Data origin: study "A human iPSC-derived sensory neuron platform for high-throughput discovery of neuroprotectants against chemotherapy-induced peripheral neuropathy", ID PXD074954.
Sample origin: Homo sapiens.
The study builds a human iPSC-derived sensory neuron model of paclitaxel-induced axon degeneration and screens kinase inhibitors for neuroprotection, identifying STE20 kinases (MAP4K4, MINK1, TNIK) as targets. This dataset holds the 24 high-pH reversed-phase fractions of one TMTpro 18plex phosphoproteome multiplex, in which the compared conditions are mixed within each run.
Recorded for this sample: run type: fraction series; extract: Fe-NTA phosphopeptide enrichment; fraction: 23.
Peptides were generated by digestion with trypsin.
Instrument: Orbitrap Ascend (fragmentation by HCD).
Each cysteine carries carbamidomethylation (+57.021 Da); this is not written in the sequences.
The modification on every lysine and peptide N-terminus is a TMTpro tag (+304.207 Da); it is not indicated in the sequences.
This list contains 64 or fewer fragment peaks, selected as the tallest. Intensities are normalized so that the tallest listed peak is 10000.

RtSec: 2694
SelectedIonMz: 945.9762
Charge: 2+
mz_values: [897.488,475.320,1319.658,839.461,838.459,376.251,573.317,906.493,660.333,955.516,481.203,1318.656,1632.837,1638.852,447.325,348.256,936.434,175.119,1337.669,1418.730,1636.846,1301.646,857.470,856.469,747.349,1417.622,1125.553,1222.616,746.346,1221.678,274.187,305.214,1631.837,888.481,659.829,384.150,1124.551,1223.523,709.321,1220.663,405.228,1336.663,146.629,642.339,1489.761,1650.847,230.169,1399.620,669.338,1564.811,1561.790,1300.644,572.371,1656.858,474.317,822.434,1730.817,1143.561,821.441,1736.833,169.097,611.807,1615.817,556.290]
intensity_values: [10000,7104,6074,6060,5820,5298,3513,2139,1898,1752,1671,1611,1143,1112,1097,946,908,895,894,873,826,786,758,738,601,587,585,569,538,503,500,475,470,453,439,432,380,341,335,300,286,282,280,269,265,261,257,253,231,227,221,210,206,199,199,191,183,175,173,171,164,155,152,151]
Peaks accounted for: 175.119: y1+, 274.187: y2+, 405.228: y3+, 573.317: y5+, 936.434: y8+, 376.251: b1+, 475.320: b2+, 572.371: b3+, 955.516: b7+, 556.290: y5-NH3+, 642.339: y6-H3PO4+, 838.459: y8-H3PO4+, 1124.551: y11-H3PO4+, 659.829: y13-H3PO4++, 1220.663: b10-H3PO4+, 348.256: a1+, 447.325: a2+, 169.097: internal PA, 384.150: internal PGND, 481.203: internal PPGND, 305.214: tag ion, 839.461: y8-H3PO4+ iso1
Interpretation: AVPPGNDPVS[Phospho]PAMVR
Chance of being right: 0.99
Formula: C73[13C]7H133N20[15N]2O26PS
Calculated mass: 1889.9395 Da
Mass error: -0.9 ppm
Matched intensity: 50%
Cleavages seen: 8 of 14
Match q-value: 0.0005
Organism: Homo sapiens
Measured neutral mass: 1889.938 Da
Residues whose order the peaks leave open: P4-D7, P8-S10, P11-A12